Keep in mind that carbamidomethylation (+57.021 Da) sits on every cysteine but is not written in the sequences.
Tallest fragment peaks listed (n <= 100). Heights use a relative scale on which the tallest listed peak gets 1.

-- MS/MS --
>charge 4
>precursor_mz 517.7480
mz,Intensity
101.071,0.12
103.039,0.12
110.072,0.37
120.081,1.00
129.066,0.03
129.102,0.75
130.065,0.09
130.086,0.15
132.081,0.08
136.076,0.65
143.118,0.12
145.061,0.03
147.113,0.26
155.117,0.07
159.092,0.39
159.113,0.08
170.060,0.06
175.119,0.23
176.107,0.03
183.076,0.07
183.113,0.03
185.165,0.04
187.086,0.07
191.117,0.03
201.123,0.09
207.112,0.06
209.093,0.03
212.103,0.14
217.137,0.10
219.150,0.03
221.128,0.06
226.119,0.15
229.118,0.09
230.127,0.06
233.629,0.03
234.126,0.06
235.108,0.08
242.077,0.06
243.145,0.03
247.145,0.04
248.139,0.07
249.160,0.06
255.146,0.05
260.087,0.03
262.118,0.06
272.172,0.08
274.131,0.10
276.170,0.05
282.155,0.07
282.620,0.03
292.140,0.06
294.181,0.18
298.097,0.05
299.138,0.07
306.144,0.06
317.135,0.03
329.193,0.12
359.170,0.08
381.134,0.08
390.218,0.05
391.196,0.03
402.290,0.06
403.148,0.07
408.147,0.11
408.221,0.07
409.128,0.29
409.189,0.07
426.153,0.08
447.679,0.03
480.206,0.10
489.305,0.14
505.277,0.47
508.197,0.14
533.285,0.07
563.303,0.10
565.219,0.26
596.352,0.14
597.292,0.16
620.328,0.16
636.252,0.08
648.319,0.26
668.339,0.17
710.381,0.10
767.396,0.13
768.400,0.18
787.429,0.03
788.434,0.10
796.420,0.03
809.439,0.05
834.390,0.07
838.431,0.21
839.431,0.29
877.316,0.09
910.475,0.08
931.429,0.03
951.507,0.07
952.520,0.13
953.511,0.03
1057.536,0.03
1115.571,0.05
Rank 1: QCHVGADGSVFNKYPNFK [very strong]
Formula: C92H134N26O27S | Calculated mass: 2066.9632 Da | Matched intensity: 46% | Bond coverage: 9 of 17 | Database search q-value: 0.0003 | Source protein: Phosphotransferase (emp-1, V5IP98) | Residues: 413-430 | Observed mass: 2066.963 Da | Residues the ladder does not order: Q1-H3, V4-V10
Ion assignments: 101.07 a1, 110.07 imm H, 120.08 imm F, 129.10 y1-H2O, 130.09 y1-NH3, 136.08 imm Y, 147.11 y1, 242.08 int. DGS-H2O, 260.09 int. DGS, 276.17 y2-H2O, 282.62 b5-H2O 2+, 294.18 y2, 359.17 int. PNF, 391.20 y3-NH3, 408.15 b3-H2O, 408.22 y3, 409.13 b3-NH3, 426.15 b3, 447.68 b9-H2O 2+, 505.28 y4, 508.20 b4-NH3, 565.22 b5-NH3, 636.25 b6-NH3, 668.34 y5, 796.42 y6, 910.48 y7, 1057.54 y8

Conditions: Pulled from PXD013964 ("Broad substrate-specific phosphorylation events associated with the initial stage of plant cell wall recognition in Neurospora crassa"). The origin of the sample is Neurospora crassa. Sample details: strain: FGSC 2489; genotype: wild type; medium: Vogel's salts, pre-grown on 2% sucrose; treatment: glucomannodextrins; dose: 2 mM; time: 2 minute. For digestion, trypsin was used. Acquisition instrument: Q Exactive.